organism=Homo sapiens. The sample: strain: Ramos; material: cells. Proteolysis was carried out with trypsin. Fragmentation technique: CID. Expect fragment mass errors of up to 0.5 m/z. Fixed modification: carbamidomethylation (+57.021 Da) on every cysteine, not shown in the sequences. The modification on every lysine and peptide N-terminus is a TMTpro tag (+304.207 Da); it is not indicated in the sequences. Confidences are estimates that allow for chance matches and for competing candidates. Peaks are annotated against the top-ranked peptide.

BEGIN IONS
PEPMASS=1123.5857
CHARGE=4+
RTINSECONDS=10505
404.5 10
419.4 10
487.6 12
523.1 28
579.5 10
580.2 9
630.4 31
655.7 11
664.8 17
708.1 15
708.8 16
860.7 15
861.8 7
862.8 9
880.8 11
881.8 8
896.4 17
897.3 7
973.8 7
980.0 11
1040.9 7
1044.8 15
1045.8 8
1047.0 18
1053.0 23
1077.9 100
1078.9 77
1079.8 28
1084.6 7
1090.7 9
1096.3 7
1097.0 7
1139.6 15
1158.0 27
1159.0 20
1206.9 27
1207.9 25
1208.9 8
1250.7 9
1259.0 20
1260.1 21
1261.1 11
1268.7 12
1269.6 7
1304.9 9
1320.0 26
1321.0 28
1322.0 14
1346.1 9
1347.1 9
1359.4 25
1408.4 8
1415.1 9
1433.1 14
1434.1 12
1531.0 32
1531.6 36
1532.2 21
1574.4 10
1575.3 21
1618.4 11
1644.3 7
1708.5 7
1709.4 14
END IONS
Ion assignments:
419.4 → y3
1077.9 → y9
1206.9 → y10
1320.0 → y11
404.5 → b1
860.7 → b5
973.8 → b6
487.6 → b6++
1044.8 → b7
523.1 → b7++
1158.0 → b8
1259.0 → b9
630.4 → b9++
1346.1 → b10
1433.1 → b11
1644.3 → b13
896.4 → b14++
1415.1 → b11-H2O
861.8 → b5 isotope
1045.8 → b7 isotope
1078.9 → y9 isotope
1159.0 → b8 isotope
1207.9 → y10 isotope
1347.1 → b10 isotope
1434.1 → b11 isotope
Likeliest peptide: VPTEELALTSSPNFSQDDLGEPVLQTVLEPGDLLYFPR (fairly high, 90%)
Chemical formula: C197[13C]7H317N45[15N]2O66 | Calculated monoisotopic mass: 4490.3069 Da | Intensity explained: 50% | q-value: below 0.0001 | Taxon: Homo sapiens | Precursor neutral mass: 4490.314 Da